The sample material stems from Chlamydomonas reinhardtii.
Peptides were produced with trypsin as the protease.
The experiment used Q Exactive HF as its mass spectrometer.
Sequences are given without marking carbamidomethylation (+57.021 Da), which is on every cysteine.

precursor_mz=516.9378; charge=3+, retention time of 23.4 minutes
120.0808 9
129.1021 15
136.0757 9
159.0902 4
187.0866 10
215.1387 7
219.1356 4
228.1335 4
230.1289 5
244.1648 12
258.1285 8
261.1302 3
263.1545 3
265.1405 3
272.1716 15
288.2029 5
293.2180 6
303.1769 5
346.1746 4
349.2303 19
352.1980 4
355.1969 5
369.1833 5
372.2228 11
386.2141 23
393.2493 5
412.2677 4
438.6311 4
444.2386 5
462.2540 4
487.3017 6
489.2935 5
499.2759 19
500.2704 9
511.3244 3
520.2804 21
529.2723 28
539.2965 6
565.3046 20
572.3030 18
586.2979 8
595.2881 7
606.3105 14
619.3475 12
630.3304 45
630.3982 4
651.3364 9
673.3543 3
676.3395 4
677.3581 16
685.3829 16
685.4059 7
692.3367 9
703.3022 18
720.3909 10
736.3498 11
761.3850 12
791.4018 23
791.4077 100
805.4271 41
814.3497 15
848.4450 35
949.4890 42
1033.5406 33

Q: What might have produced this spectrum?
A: AWVDKTYLAEQPK
ID confidence: confident

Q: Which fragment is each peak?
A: 129.1021 [y1-H2O], 136.0757 [imm(Y)], 159.0902 [imm(W)], 230.1289 [a2], 244.1648 [y2], 355.1969 [y3-NH3], 372.2228 [y3], 529.2723 [int WVDK], 539.2965 [y9^2], 572.3030 [y5], 685.3829 [y6], 848.4450 [y7], 949.4890 [y8]

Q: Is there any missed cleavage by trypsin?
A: Yes; the enzyme missed 1, after K5.

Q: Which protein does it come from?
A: Peptidase M3A/M3B catalytic domain-containing protein (CHLRE_01g023350v5, A0A2K3E673), residues 655 to 667.

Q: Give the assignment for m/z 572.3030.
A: The ion observed at m/z 572.3030 is y5. It represents the last 5 residues (AEQPK), charge 1+.

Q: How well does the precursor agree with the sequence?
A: Error in ppm: -4.4 (calculated m/z 516.9401).